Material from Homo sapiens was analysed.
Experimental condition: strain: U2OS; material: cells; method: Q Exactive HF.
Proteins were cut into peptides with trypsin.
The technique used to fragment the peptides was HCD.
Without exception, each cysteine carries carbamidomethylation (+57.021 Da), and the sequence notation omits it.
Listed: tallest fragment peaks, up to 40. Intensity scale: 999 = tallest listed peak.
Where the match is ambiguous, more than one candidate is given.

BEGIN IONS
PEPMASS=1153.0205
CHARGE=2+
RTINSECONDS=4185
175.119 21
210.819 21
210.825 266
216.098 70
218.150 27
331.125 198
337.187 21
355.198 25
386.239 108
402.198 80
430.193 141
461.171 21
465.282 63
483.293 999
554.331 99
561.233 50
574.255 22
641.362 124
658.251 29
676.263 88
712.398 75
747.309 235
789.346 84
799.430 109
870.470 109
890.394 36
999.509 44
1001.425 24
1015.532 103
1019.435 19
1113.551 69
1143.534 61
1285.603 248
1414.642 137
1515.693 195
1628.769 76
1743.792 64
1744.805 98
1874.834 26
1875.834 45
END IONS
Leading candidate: SQDVMDLTEGDNEASASAPPAAK isolated at M+1 - probable, 90%
Calculated monoisotopic mass: 2303.0223 Da
Intensity explained: 81%
Bond coverage: 18 of 22
Neutral mass: 2304.026 Da (M+1 peak)
Order taken from the database: S1-Q2, G10-D11, P20-A21, A22-K23
Peak annotations: {"216.098": "b(2)", "218.150": "y(2)", "331.125": "b(3)", "337.187": "internal APPA", "386.239": "y(4)", "402.198": "a(4)", "430.193": "b(4)", "461.171": "internal DVMD", "483.293": "y(5)", "554.331": "y(6)", "561.233": "b(5)", "641.362": "y(7)", "658.251": "b(6)-H2O", "676.263": "b(6)", "712.398": "y(8)", "789.346": "b(7)", "799.430": "y(9)", "870.470": "y(10)", "890.394": "b(8)", "999.509": "y(11)", "1001.425": "b(9)-H2O", "1019.435": "b(9)", "1113.551": "y(12)", "1285.603": "y(14)", "1414.642": "y(15)", "1515.693": "y(16)", "1628.769": "y(17)", "1743.792": "y(18)", "1744.805": "y(18) iso1", "1874.834": "y(19)", "1875.834": "y(19) iso1"}